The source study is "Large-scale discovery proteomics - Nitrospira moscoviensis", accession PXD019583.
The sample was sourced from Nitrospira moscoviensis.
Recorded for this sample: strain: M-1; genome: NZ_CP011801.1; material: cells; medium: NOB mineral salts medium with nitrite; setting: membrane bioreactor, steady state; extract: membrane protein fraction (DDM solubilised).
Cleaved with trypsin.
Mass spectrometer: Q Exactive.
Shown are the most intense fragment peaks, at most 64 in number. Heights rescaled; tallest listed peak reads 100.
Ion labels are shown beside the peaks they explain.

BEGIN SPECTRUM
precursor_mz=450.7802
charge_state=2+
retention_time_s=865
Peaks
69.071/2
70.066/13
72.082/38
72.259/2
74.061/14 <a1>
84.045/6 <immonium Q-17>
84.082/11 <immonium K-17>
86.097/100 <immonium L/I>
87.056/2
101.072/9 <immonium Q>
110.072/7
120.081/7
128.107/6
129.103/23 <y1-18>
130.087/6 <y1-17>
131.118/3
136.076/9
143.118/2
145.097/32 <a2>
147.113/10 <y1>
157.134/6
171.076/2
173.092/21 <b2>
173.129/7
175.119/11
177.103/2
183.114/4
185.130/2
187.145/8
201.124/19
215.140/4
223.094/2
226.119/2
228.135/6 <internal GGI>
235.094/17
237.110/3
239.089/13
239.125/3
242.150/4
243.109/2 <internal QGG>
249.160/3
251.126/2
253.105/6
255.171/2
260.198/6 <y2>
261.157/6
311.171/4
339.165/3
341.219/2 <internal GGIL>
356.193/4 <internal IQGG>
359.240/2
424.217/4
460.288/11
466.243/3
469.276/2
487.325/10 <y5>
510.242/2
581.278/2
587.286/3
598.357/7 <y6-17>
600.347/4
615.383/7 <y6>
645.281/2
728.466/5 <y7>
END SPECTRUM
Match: TAIQGGILK, 0.99
Chemical formula: C40H73N11O12; Calculated mass: 899.5440 Da; Intensity explained: 52%; Backbone bonds with an ion: 5 of 8; Source protein: Transcriptional regulator, LuxR family (NITMOv2_4457, A0A0K2GIR6); Protein positions: 82-90; Precursor neutral mass: 899.546 Da; Order taken from the database: T1-A2, G5-I7